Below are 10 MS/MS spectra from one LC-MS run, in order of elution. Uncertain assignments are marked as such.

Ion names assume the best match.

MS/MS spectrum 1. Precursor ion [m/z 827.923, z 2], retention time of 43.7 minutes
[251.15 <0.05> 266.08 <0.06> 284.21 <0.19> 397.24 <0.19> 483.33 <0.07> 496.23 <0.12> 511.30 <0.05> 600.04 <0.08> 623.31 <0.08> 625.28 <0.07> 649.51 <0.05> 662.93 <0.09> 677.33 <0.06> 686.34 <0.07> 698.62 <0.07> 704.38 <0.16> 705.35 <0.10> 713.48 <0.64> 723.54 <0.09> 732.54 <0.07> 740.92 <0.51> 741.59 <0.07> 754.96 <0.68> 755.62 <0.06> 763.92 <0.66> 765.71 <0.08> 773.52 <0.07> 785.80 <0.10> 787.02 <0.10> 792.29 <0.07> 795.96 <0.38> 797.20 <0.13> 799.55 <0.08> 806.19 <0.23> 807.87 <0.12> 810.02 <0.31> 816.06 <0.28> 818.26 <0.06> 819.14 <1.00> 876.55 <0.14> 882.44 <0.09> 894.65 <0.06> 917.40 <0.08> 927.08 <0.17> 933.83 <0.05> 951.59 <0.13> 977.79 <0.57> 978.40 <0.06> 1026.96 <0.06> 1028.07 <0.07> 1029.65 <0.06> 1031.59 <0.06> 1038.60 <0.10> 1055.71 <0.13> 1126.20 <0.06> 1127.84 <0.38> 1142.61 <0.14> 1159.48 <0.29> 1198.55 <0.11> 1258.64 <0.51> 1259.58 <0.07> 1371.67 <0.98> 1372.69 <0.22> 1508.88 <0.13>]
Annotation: 284.21 [y2]; 397.24 [y3]; 496.23 [y4]; 625.28 [y5]; 704.38 [b7]; 705.35 [b7 iso1]; 713.48 [y12²⁺]; 754.96 [b14²⁺]; 799.55 [y14²⁺]; 819.14 [parent-H2O²⁺]; 876.55 [y7-H2O]; 894.65 [y7]; 917.40 [b9]; 951.59 [y8]; 1038.60 [y9]; 1142.61 [b11-NH3]; 1159.48 [b11]; 1198.55 [y10]; 1258.64 [b12]; 1259.58 [b12 iso1]; 1371.67 [b13]; 1372.69 [b13 iso1]; 1508.88 [b14]
Sequence: GGDNLC[+57.0215]SGRLEVLHK
Probability correct: 0.99

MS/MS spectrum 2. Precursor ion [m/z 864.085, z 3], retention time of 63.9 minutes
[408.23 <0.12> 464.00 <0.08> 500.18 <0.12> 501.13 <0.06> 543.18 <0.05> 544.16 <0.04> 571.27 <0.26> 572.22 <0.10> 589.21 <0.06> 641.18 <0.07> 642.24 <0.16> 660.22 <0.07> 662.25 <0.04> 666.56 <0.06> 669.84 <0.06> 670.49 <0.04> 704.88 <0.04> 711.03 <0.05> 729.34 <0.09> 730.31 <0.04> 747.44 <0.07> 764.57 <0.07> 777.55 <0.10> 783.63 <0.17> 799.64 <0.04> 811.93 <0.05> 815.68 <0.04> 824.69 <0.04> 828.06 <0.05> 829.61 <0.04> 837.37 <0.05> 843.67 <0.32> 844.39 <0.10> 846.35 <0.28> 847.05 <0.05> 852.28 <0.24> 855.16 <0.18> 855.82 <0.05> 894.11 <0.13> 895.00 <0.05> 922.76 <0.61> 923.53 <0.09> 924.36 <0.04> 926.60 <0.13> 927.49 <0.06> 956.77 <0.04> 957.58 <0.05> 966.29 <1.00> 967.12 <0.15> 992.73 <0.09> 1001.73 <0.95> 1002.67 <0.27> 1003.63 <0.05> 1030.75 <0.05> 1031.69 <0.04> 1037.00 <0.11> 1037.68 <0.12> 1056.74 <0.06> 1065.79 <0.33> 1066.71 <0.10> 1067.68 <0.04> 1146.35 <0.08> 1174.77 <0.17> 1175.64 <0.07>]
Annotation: none
Sequence: no confident match

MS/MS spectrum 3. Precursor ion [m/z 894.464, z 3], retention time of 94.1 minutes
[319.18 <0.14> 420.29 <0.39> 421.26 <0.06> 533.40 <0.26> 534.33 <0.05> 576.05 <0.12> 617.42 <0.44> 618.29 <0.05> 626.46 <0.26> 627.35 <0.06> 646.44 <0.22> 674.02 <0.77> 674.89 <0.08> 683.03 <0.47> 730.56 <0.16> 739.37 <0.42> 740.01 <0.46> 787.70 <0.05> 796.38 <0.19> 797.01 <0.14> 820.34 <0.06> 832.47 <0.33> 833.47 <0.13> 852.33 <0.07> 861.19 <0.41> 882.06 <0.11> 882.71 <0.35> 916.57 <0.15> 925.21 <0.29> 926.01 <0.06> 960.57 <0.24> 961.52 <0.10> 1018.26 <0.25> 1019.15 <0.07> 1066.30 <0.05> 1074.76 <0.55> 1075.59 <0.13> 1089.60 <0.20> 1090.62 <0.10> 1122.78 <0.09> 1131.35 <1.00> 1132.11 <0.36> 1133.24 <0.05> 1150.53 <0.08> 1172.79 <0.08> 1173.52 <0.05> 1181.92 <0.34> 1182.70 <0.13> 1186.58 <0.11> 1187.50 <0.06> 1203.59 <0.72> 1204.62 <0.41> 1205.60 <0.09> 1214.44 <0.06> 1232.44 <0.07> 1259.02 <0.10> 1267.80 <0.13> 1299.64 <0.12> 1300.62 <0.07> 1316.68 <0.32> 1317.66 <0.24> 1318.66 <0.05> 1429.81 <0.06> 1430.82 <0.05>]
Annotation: 319.18 [y3]; 420.29 [y4]; 421.26 [y4 iso1]; 533.40 [y5]; 534.33 [y5 iso1]; 576.05 [b11²⁺]; 617.42 [b12-H2O²⁺ or b17³⁺]; 626.46 [b12²⁺]; 646.44 [y6]; 674.02 [b13-H2O²⁺]; 683.03 [b13²⁺]; 730.56 [b14-H2O²⁺]; 739.37 [b14²⁺]; 796.38 [b15²⁺]; 820.34 [b7]; 832.47 [y7]; 833.47 [y7 iso1]; 861.19 [b16²⁺]; 925.21 [b17²⁺]; 960.57 [y8]; 961.52 [y8 iso1]; 1018.26 [b18²⁺]; 1074.76 [b19²⁺]; 1089.60 [y9]; 1090.62 [y9 iso1]; 1131.35 [b20²⁺]; 1150.53 [b11]; 1172.79 [b21-H2O²⁺]; 1181.92 [b21²⁺ or y21²⁺]; 1186.58 [y10-NH3]; 1187.50 [y10-NH3 iso1]; 1203.59 [y10]; 1204.62 [y10 iso1]; 1232.44 [b22²⁺]; 1267.80 [b23²⁺]; 1299.64 [y11-NH3]; 1300.62 [y11-NH3 iso1]; 1316.68 [y11]; 1317.66 [y11 iso1]; 1429.81 [y12]; 1430.82 [y12 iso1]
Sequence: MVSHHN[+0.9840]LTTGATLINEQWLLTTAK isolated at M+1
Probability correct: 0.55
Other candidates: MVSHHN[+0.9840]LTTGATLIN[+0.9840]EQWLLTTAK (prob. 0.30)

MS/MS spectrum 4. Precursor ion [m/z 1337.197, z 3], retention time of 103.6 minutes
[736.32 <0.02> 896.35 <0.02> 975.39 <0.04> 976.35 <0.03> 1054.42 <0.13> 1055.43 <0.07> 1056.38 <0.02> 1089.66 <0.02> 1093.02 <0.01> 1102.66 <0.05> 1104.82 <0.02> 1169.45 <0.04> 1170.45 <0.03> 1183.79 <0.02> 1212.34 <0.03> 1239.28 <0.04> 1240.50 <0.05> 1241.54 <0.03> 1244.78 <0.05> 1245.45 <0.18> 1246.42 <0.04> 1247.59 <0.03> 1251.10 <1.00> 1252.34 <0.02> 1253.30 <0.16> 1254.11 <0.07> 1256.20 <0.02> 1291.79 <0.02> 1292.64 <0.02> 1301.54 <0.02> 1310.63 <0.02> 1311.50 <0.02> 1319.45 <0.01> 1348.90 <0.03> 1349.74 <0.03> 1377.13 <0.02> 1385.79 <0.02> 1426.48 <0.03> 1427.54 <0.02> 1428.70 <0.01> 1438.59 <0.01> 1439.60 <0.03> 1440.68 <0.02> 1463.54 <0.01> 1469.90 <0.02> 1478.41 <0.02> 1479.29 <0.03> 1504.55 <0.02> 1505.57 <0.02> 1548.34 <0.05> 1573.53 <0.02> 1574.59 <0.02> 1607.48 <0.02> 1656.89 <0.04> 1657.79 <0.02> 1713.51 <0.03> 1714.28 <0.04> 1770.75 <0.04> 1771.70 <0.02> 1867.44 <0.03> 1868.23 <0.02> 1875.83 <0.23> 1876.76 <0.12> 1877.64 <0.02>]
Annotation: 1054.42 [y8]; 1055.43 [y8 iso1]; 1169.45 [y9]; 1170.45 [y9 iso1]; 1240.50 [y10]; 1241.54 [y10 iso1]; 1251.10 [y32³⁺]; 1253.30 [y21²⁺]; 1292.64 [b23²⁺]; 1310.63 [y22²⁺]; 1426.48 [y11]; 1427.54 [y11 iso1]; 1770.75 [y30²⁺]; 1875.83 [y32²⁺]
Sequence: C[+57.0215]VPLNN[+0.9840]GC[+57.0215]GC[+57.0215]WAN[+0.9840]GTYHEAGSEFWADGTC[+57.0215]SQWC[+57.0215]R
Probability correct: 0.75
Other candidates: C[+57.0215]VPLN[+0.9840]NGC[+57.0215]GC[+57.0215]WAN[+0.9840]GTYHEAGSEFWADGTC[+57.0215]SQWC[+57.0215]R (prob. 0.10)

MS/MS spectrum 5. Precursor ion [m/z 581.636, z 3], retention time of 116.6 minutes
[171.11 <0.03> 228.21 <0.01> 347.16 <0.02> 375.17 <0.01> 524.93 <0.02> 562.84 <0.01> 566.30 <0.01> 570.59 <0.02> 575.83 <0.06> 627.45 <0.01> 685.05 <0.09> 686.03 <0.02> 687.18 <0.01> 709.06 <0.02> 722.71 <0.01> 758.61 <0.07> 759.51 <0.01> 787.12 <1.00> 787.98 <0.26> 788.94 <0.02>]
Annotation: 171.11 [b2]; 575.83 [parent-H2O³⁺]; 685.05 [y12²⁺]; 758.61 [y13²⁺]; 787.12 [y14²⁺]
Sequence: GLGFN[+0.9840]LTELAEAEIHK
Probability correct: 0.85

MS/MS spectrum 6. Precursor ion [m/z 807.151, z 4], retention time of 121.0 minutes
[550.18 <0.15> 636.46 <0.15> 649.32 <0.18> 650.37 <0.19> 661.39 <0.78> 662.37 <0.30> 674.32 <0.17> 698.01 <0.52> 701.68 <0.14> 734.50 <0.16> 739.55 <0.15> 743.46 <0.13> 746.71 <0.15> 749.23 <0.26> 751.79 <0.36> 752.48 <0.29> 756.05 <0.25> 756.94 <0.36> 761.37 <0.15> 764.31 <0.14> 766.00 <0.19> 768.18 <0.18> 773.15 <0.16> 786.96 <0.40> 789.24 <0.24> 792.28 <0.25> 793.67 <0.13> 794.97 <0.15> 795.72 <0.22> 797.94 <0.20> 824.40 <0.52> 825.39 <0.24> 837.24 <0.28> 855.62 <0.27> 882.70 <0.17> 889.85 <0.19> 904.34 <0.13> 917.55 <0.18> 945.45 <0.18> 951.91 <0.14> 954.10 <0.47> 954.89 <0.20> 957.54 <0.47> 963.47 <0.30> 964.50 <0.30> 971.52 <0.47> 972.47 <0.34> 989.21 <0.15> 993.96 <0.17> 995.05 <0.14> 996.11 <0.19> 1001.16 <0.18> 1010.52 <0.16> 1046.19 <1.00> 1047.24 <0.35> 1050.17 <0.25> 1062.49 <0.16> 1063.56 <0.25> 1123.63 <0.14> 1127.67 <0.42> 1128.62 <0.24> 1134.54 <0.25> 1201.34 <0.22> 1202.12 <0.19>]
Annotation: 636.46 [b6 or b17³⁺]; 661.39 [y5]; 662.37 [y5 iso1]; 698.01 [b19³⁺]; 764.31 [b7]; 768.18 [b14²⁺]; 824.40 [y6]; 954.10 [b17²⁺]; 971.52 [y7]; 972.47 [y7 iso1]; 1010.52 [b18²⁺]; 1046.19 [b19²⁺]; 1127.67 [b20²⁺]; 1134.54 [y8]; 1201.34 [b21²⁺]
Sequence: EGIHAQQKEPM[+15.9949]IGVN[+0.9840]QELAYFYPELFR isolated at M+1
Probability correct: 0.80
Other candidates: EGIHAQQKEPM[+15.9949]IGVNQ[+0.9840]ELAYFYPELFR isolated at M+1 (prob. 0.05)

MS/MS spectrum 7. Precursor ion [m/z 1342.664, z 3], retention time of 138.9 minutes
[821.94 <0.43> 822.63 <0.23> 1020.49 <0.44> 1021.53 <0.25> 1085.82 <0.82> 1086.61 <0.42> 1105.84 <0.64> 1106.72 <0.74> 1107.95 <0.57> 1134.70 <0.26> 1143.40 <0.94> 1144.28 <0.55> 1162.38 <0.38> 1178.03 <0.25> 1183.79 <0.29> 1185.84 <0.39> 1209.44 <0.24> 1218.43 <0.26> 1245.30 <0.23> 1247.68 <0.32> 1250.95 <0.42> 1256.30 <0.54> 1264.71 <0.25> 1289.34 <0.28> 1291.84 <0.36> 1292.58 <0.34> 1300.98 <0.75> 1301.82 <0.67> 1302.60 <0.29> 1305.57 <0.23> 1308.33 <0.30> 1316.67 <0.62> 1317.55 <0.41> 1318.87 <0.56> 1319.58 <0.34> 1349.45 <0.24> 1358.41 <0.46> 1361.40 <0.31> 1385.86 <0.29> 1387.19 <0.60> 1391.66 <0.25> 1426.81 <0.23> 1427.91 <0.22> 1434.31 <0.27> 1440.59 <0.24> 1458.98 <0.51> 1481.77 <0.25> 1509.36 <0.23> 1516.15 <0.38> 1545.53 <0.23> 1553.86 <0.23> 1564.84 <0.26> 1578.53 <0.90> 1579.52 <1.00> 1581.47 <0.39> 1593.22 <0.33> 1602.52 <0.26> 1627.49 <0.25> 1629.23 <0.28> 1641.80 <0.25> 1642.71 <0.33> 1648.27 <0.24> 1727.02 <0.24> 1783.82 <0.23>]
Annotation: 1020.49 [y8]; 1021.53 [y8 iso1]; 1134.70 [y19-H2O²⁺]; 1143.40 [y19²⁺]; 1289.34 [b23²⁺]; 1300.98 [y22²⁺]; 1319.58 [y11]; 1458.98 [y25²⁺]; 1516.15 [y26²⁺]; 1545.53 [y13]; 1642.71 [y14]; 1727.02 [y30²⁺]; 1783.82 [y31²⁺]
Sequence: QLFALYSGNDVTDISDDRFPKPPEIAN[+0.9840]GYVEHLFR isolated at M+1
Probability correct: 0.60
Other candidates: QLFALYSGN[+0.9840]DVTDISDDRFPKPPEIAN[+0.9840]GYVEHLFR (prob. 0.25)

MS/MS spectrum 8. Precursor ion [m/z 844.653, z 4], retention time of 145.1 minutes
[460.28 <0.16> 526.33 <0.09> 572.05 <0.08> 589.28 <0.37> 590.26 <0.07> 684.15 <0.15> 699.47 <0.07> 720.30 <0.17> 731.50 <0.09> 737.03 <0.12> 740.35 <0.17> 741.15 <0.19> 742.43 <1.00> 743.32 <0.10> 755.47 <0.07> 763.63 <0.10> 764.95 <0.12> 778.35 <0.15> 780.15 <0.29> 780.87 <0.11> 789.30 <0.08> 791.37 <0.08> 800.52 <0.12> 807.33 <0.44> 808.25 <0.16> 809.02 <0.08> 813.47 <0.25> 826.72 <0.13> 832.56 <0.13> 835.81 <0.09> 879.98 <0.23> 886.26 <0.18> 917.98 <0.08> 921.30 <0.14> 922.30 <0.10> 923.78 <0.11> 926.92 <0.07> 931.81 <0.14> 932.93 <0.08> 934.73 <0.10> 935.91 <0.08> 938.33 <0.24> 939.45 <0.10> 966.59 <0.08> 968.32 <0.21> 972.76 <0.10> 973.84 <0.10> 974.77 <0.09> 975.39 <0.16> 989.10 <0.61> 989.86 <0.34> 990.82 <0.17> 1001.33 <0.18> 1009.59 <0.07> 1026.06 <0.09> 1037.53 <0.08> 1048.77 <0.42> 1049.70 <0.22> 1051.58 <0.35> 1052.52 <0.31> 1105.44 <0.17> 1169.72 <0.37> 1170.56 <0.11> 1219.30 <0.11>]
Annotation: 460.28 [y4]; 589.28 [y5]; 590.26 [y5 iso1]; 699.47 [b18³⁺]; 720.30 [y6]; 789.30 [y7-H2O]; 807.33 [y7]; 808.25 [y7 iso1]; 917.98 [b16²⁺]; 921.30 [y8-NH3]; 922.30 [y8-NH3 iso1]; 938.33 [y8]; 939.45 [y8 iso1]; 1037.53 [y9]; 1048.77 [b18²⁺ or b27³⁺]; 1105.44 [y19²⁺ or b19²⁺]; 1169.72 [b20²⁺]; 1219.30 [b21²⁺]
Sequence: GRFPLYNLGFGHNVDFNFLEVMSMENNGR isolated at M+1
Probability correct: 0.65
Other candidates: GRFPLYNLGFGHNVDFN[+0.9840]FLEVMSMENNGR (prob. 0.15)

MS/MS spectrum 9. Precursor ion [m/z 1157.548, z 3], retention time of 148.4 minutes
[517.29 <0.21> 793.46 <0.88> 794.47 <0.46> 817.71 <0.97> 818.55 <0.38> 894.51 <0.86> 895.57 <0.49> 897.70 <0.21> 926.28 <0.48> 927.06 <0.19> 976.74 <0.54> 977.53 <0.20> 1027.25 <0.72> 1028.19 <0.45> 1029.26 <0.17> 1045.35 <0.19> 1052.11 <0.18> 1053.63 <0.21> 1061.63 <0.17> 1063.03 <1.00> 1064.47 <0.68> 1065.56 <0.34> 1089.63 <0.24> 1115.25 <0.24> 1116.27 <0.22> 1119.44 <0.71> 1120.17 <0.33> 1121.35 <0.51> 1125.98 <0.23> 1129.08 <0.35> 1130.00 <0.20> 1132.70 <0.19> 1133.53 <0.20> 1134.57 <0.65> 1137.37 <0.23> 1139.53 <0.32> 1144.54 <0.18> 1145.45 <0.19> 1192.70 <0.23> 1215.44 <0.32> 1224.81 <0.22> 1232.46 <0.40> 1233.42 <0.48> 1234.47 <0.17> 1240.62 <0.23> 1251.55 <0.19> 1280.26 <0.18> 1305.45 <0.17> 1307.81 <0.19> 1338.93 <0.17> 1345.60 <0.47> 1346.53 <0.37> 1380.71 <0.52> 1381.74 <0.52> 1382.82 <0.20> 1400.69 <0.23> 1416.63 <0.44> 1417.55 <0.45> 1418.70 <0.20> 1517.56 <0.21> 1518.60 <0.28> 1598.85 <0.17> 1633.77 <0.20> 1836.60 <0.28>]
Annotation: 793.46 [y7]; 794.47 [y7 iso1]; 817.71 [y16²⁺]; 894.51 [y8]; 895.57 [y8 iso1]; 897.70 [y17²⁺]; 926.28 [y18²⁺]; 976.74 [y19²⁺]; 1027.25 [y20²⁺]; 1045.35 [b19²⁺]; 1053.63 [y21-H2O²⁺]; 1063.03 [y21²⁺]; 1064.47 [y10]; 1065.56 [y10 iso1]; 1119.44 [y22²⁺]; 1139.53 [b21²⁺]; 1192.70 [y11]; 1215.44 [b10-H2O]; 1232.46 [b23²⁺]; 1233.42 [b10]; 1234.47 [b10 iso1]; 1338.93 [b25²⁺]; 1380.71 [y13]; 1381.74 [y13 iso1]; 1417.55 [b12]; 1418.70 [b12 iso1]; 1518.60 [b13]; 1633.77 [y16]; 1836.60 [b16]
Sequence: FDFQ[+0.9840]GTC[+57.0215]NYVLATTGC[+57.0215]PGVSTQGLTPFTVTTK isolated at M+1
Probability correct: 0.80
Other candidates: FDFQGTC[+57.0215]N[+0.9840]YVLATTGC[+57.0215]PGVSTQ[+0.9840]GLTPFTVTTK (prob. 0.05)

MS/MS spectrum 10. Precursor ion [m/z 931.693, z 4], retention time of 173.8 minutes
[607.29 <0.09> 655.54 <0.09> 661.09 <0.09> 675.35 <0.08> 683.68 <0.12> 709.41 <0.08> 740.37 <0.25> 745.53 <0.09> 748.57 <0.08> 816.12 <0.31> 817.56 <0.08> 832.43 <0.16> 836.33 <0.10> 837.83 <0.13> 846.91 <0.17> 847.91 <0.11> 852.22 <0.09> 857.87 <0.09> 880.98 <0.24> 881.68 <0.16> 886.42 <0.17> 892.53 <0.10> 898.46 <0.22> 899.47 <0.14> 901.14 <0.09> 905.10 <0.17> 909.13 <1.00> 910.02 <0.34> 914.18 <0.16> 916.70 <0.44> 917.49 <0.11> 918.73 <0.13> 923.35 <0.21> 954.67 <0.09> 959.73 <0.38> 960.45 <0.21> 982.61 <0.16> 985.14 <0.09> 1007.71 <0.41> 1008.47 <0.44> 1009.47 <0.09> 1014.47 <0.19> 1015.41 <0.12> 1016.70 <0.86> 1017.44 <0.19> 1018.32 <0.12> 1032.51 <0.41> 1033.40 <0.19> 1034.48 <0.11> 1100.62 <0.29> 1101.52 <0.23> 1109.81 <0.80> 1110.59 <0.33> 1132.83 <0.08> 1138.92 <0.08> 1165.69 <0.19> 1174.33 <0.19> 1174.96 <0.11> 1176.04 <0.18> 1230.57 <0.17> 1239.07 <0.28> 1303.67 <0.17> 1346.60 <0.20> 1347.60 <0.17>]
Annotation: 832.43 [b7]; 846.91 [b14²⁺]; 909.13 [y16²⁺]; 954.67 [b16²⁺]; 959.73 [y17²⁺]; 1007.71 [y9]; 1014.47 [b9-H2O]; 1015.41 [b9-H2O iso1]; 1016.70 [y18²⁺]; 1032.51 [b9]; 1033.40 [b9 iso1]; 1109.81 [y19²⁺]; 1174.33 [y20²⁺]; 1230.57 [b11-H2O]; 1346.60 [y23²⁺]
Sequence: YFAHSILTVSEEEWNTGQTYTC[+57.0215]VVAHEALPN[+0.9840]R
Probability correct: 0.50
Other candidates: YFAHSILTVSEEEWNTGQ[+0.9840]TYTC[+57.0215]VVAHEALPNR (prob. 0.30)

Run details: organism=Homo sapiens. The proteins underwent trypsin digestion. The technique used to fragment the peptides was CID. Fragment tolerance: 0.5 m/z.